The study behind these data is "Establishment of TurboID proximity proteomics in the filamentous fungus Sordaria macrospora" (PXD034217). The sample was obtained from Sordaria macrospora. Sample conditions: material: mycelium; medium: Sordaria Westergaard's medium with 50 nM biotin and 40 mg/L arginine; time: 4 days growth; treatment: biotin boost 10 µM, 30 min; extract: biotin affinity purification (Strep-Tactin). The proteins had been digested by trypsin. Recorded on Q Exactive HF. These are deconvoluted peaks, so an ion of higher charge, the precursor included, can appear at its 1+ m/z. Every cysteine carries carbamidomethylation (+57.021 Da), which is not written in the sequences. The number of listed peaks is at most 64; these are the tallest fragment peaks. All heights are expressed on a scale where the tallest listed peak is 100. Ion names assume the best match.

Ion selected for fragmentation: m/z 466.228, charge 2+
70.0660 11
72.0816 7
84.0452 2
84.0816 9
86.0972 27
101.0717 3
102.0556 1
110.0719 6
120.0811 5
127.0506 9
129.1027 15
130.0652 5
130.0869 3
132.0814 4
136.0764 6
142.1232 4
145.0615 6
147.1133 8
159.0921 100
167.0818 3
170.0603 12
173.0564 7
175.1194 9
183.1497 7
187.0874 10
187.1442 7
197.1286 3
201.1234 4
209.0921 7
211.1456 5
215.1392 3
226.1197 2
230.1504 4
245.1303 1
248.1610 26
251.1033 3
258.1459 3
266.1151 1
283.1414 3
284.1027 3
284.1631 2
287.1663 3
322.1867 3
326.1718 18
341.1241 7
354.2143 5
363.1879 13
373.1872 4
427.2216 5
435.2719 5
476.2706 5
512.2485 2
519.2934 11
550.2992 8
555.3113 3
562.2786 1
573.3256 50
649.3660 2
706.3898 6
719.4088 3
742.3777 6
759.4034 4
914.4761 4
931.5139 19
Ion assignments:
70.0660 → Imm-P
84.0816 → Imm-K-NH3
86.0972 → Imm-L/I
129.1027 → y1-H2O
130.0869 → y1-NH3
145.0615 → a2
147.1133 → y1
159.0921 → Imm-W
173.0564 → b2
183.1497 → PL-CO internal
211.1456 → PL internal
230.1504 → y2-H2O
248.1610 → y2
287.1663 → y5(2+)
326.1718 → PLD internal
341.1241 → b3-H2O
363.1879 → y3
427.2216 → PLDT internal
476.2706 → y4
512.2485 → DWPL internal
555.3113 → y5-H2O
573.3256 → y5
742.3777 → y6-NH3
759.4034 → y6
Candidate: GDWPLDTK (confidence 99%)
Chemical formula: C42H62N10O14 | Calculated monoisotopic mass: 930.4447 Da | Protein match: alcohol dehydrogenase (SMACR_02442, A0A8S8ZTK0) | Location: 56-63 | Species: Sordaria macrospora | Observed mass: 930.441 Da | Order not fixed by the main ion series: G1-D2